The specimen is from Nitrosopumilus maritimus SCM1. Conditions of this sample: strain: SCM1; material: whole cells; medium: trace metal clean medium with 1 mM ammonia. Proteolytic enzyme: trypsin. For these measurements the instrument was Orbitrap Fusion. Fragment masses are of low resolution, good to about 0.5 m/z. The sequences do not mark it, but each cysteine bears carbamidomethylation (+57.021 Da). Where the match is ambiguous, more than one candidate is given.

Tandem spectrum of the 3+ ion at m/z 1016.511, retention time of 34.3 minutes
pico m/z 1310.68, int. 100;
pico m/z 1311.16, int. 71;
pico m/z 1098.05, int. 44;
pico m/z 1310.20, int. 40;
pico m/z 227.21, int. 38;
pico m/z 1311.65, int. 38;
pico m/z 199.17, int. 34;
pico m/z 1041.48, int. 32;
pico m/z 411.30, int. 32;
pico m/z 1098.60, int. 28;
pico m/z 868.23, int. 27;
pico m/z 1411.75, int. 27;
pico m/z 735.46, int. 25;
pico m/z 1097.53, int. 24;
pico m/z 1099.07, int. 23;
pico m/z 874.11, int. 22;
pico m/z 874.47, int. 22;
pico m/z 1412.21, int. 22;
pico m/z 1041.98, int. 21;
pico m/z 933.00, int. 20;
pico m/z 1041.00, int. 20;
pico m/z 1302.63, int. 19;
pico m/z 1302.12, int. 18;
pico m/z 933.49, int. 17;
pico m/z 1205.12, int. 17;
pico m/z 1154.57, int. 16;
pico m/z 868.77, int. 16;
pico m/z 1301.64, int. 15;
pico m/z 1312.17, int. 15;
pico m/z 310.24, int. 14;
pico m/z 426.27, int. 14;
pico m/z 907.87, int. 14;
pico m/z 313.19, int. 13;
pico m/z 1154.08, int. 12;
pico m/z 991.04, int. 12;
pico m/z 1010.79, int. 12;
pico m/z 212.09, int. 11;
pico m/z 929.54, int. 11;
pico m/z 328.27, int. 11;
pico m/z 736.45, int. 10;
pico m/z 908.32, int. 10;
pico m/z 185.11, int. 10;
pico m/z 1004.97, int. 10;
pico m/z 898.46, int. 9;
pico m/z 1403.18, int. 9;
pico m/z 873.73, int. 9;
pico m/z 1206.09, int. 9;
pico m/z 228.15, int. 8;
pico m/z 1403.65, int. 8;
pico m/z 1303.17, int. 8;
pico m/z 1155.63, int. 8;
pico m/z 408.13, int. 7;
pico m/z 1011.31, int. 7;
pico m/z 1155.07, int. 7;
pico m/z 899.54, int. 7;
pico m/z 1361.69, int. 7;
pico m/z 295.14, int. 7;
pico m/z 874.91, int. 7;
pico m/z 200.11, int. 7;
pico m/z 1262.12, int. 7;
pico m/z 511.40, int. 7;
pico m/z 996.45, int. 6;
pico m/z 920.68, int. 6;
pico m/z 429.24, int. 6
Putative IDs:
* ILTTPNTIITDGNAANGPTHFYPNTEFK, probability 0.90
PTMs: none
Molecular formula: C137H207N35O44
Monoisotopic mass: 3046.5036 Da
Intensity explained: 29%
Bond coverage: 10 of 27
Taxon: Nitrosopumilus maritimus
Observed mass: 3046.511 Da
Peak identities:
- a2+, 199.17
- y3++, 212.09
- b2+, 227.21
- b3-H2O+, 310.24
- b3+, 328.27
- b4-H2O+, 411.30
- b4+, 429.24
- y6+, 735.46
- y6+ M+1, 736.45
- b18-H2O++ or y24+++, 874.11
- y7+, 898.46
- y17++, 933.00
- p-H2O+++, 1010.79
- y19++, 1041.00
- y20++, 1097.53
- y21++, 1154.08
- y24++, 1310.20